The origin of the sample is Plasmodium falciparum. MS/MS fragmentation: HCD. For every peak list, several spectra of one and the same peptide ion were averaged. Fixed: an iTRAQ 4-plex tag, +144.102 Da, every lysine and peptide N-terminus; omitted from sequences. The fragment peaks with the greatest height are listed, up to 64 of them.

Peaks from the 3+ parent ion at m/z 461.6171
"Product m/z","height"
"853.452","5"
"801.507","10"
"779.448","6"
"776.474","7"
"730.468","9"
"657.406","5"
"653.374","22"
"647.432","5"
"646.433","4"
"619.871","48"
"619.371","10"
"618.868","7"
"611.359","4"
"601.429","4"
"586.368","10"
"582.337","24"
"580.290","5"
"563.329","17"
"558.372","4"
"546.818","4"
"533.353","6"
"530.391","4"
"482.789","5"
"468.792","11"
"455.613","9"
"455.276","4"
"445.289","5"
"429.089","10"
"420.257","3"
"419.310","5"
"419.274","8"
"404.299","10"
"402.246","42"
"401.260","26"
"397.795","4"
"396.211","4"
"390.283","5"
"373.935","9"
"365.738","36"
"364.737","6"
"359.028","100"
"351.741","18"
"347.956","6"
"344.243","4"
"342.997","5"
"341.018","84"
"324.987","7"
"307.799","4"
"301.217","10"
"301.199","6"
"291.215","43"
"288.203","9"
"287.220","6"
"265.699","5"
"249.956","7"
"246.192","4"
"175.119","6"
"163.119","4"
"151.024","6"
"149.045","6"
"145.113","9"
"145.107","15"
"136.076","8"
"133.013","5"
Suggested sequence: LKAEAYQK, probability 99%
Formula: C55[13C]9H107N14[15N]3O16
Calculated monoisotopic mass: 1381.8295 Da
Backbone bonds with an ion: 7 of 7
Order not fixed by the main ion series: none
Interpreted peaks: 136.076 [imm Y], 145.107 [tag ion], 265.699 [b2 2+], 291.215 [y1], 301.217 [b3 2+], 365.738 [b4 2+], 401.260 [b5 2+], 402.246 [y2-NH3], 419.274 [y2], 455.613 [precursor-H2O 3+], 482.789 [b6 2+], 530.391 [b2], 546.818 [b7 2+], 563.329 [y7 2+], 582.337 [y3], 601.429 [b3], 653.374 [y4], 730.468 [b4], 801.507 [b5], 853.452 [y6]